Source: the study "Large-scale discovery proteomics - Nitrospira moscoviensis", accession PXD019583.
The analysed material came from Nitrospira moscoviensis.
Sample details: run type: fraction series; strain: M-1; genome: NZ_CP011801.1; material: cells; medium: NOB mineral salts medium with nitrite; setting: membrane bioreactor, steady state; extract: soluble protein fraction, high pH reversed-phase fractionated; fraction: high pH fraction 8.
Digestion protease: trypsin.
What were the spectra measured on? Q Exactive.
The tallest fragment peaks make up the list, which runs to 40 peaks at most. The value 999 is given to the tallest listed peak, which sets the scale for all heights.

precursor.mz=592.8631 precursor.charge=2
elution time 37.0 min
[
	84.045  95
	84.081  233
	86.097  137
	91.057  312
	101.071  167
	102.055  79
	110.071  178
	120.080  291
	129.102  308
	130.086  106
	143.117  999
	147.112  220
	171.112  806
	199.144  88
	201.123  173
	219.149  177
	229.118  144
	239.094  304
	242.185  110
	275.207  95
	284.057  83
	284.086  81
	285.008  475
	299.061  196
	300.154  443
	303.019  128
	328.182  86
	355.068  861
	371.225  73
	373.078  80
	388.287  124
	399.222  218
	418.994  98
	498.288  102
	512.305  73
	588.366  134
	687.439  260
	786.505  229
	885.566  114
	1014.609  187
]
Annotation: imm E-H2O = 84.045, imm K-NH3 = 84.081, imm L/I = 86.097, imm E = 102.055, y1-H2O = 129.102, y1-NH3 = 130.086, a2 = 143.117, y1 = 147.112, b2 = 171.112, int. VV = 199.144, int. VE-CO = 201.123, int. VE = 229.118, int. LK = 242.185, y2 = 275.207, b3 = 300.154, int. VEV = 328.182, a4 = 371.225, y3 = 388.287, b4 = 399.222, b5 = 498.288, y5 = 588.366, y6 = 687.439, y7 = 786.505, y8 = 885.566, y9 = 1014.609
Suggested sequence: AVEVVVAELKK
ID confidence: firm
Elemental formula: C54H97N13O16
Share of listed intensity explained: 61%
Protein match: Chaperonin GroEL (groEL, A0A0K2G9S5)
Measured neutral mass: 1183.712 Da
Order not shown by the fragments: A1-V2, A7-E8